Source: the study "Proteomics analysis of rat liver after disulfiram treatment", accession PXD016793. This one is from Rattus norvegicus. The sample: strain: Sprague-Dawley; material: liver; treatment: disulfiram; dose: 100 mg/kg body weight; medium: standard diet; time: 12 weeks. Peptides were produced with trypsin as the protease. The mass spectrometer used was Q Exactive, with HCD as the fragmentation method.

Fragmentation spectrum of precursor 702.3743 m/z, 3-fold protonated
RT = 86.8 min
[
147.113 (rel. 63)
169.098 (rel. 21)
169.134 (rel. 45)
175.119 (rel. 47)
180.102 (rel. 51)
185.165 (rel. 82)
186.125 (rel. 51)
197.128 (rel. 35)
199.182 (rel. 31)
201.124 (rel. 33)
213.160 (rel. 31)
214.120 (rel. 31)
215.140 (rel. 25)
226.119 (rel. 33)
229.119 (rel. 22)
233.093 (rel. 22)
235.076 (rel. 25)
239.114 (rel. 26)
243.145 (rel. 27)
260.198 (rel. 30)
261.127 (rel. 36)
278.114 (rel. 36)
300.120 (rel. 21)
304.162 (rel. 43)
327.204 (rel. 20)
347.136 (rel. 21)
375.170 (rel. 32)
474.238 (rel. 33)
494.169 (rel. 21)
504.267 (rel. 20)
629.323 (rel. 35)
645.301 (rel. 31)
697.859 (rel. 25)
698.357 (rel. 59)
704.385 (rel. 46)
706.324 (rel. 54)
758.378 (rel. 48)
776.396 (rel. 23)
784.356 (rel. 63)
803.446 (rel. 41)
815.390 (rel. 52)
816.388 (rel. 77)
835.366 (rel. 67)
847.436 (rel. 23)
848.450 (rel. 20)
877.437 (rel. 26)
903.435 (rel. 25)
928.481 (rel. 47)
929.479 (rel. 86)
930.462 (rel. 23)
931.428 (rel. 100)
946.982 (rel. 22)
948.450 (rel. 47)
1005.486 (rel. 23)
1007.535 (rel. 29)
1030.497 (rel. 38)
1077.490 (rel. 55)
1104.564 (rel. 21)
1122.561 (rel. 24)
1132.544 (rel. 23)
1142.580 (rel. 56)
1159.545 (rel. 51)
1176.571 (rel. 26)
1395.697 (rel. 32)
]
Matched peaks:
y1	147.113
a2	185.165
b2	213.160
y2	260.198
b3	327.204
y4	504.267
y6	704.385
y7	803.446
y17²⁺	946.982
y9	1007.535
y10-H2O	1104.564
y10	1122.561
Proposed peptides:
#1 IVNKIDGDKDGFVTVDELK - 99%
PTMs: none | Monoisotopic mass: 2104.1052 Da | Intensity explained: 18% | Backbone bonds with an ion: 9 of 18 | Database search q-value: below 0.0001 | Protein's organism: Rattus norvegicus | Observed mass: 2104.101 Da
Further peaks fit a co-eluting peptide: IM[+15.9949]NVIGEPIDER (2+), giving y1 175.119, b2 261.127, y2 304.162, b3 375.170, b4 474.238, y5 629.323, y7 815.390, y8 928.481